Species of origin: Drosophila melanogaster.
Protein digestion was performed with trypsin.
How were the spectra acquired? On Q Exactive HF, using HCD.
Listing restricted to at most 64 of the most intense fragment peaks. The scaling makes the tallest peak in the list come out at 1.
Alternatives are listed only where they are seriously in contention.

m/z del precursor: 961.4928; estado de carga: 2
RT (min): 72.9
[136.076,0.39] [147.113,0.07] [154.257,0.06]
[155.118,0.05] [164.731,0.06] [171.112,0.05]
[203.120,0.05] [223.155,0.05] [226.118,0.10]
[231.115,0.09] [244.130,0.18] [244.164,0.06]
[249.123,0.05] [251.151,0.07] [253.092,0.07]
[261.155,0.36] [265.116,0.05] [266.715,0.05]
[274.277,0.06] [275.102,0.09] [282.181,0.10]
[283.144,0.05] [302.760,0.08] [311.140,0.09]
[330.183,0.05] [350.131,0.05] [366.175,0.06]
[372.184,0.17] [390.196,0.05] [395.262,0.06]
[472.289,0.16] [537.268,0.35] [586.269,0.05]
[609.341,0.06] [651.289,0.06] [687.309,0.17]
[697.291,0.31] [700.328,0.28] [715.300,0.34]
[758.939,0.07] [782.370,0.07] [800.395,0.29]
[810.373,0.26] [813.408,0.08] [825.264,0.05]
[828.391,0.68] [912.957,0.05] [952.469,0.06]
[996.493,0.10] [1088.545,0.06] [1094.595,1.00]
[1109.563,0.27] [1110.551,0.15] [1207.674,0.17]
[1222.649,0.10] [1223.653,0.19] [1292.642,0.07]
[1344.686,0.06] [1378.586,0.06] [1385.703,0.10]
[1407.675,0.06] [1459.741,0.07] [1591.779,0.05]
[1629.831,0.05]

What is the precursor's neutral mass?
It is 1920.971 Da, since (m/z − 1.00728) × 2 gives that value.

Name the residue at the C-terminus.
Lysine [K].

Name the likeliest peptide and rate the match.
EYGLDHLPALIYFENK
Assignment confidence: secure, 99%

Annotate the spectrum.
- 136.08: imm(Y)
- 147.11: y1
- 171.11: int(GL)
- 223.16: int(HL-CO)
- 244.13: y2-NH3
- 251.15: int(HL)
- 253.09: int(DH)
- 261.16: y2
- 265.12: a2
- 275.10: b2-H2O
- 282.18: int(LPA)
- 283.14: int(YF-CO)
- 311.14: int(YF)
- 350.13: b3
- 366.18: int(LDH)
- 372.18: y3-H2O
- 390.20: y3
- 395.26: int(LPAL)
- 537.27: y4
- 687.31: a6
- 697.29: b6-H2O
- 700.33: y5
- 715.30: b6
- 800.40: a7
- 810.37: b7-H2O
- 813.41: y6
- 828.39: b7
- 952.47: prec-H2O++
- 996.49: b9
- 1094.60: y9
- 1109.56: b10
- 1207.67: y10
- 1222.65: b11
- 1385.70: b12
- 1459.74: y12
- 1629.83: y14

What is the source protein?
Hulk, isoform F (hlk, E1JGY6), residues 655 to 670.

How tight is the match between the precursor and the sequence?
Calculation gives m/z 961.4884, hence an error of +4.6 ppm.

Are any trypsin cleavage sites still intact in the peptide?
No, none.